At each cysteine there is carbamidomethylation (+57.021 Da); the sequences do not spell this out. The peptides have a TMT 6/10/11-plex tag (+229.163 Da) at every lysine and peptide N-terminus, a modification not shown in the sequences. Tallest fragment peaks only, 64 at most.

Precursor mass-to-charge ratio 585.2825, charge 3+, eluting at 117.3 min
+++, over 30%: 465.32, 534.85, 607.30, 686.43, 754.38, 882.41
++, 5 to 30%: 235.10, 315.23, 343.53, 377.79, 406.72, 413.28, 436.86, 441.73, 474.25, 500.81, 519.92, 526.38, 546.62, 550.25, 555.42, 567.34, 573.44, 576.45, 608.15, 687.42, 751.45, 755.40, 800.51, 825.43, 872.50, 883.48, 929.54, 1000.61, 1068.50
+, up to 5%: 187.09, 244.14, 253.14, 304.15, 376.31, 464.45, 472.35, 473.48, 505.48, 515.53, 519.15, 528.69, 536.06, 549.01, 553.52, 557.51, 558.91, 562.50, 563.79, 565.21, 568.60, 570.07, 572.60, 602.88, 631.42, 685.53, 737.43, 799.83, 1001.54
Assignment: EDLVWGAFGCHPH (0.99)
Mods: only the fixed ones
Formula: C77[13C]4H113N20[15N]O21S
Calculated monoisotopic mass: 1752.8245 Da
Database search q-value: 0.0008
Protein: 3'-5' RNA nuclease TATDN2 (TATDN2, Q93075)
Taxon: Homo sapiens
Measured neutral mass: 1752.826 Da
Cleavage: one end was not made by the enzyme
Fragment assignments: 686.43 [b4] | 534.85 [y9++] | 607.30 [y5] | 465.32 [b6++] | 754.38 [y6] | 882.41 [y8] | 377.79 [y6++] | 1000.61 [b7] | 441.73 [y8++] | 474.25 [b2] | 500.81 [b7++] | 751.45 [b11++] | 872.50 [b5] | 929.54 [b6] | 825.43 [y7] | 550.25 [y4] | 413.28 [y7++] | 436.86 [b5++] | 687.42 [b4 isotope] | 1068.50 [y9] | 755.40 [y6 isotope] | 608.15 [y5 isotope] | 883.48 [y8 isotope] | 253.14 [y2] | 602.88 [b9++] | 304.15 [y5++] | 1001.54 [b7 isotope] | 799.83 [b12++]

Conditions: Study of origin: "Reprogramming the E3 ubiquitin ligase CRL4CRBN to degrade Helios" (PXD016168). Species of origin: Homo sapiens. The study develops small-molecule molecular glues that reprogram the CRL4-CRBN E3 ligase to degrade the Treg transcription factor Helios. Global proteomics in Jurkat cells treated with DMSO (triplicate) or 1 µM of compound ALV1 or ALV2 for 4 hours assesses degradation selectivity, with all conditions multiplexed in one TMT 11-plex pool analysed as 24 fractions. Sample conditions: run type: fraction series; strain: Jurkat; material: cells; health: T-cell acute lymphoblastic leukemia cell line; time: 4 hours; tmt channels: vehicle (DMSO) x3, ALV1 1 µM, ALV2 1 µM; fraction: 24. Digested with trypsin. Acquisition: CID on Orbitrap Fusion Lumos. Expect fragment mass errors of up to 0.5 m/z.